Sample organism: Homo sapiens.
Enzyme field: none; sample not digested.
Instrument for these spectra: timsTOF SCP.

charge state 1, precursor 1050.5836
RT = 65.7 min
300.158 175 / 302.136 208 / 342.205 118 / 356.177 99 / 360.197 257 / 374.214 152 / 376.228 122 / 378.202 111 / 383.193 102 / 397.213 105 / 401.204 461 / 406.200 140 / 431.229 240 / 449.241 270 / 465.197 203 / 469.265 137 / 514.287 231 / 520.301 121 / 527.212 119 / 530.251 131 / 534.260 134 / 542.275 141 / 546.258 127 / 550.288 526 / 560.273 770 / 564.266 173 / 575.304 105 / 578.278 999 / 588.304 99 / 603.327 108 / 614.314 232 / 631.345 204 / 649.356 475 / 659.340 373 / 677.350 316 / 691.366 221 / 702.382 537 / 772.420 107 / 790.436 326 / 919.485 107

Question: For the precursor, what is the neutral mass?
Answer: 1049.576 Da, obtained as 1 × (m/z − 1.00728).

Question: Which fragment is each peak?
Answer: {"b3 +YLT": 378.202, "b4 +A": 449.241, "b5 +E": 578.278, "b6 +V": 677.350, "b7 +L": 790.436, "b8 +E": 919.485, "b4-H2O": 431.229, "b5-H2O": 560.273, "b6-H2O": 659.340, "b7-H2O": 772.420, "a5": 550.288, "a6": 649.356, "int. AEV": 300.158, "int. TAE": 302.136, "int. EVL": 342.205, "int. TAEV": 401.204}

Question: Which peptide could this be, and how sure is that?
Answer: YLTAEVLEL (firm)

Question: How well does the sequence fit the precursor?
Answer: A theoretical m/z of 1050.5718 puts the error at +11.3 ppm.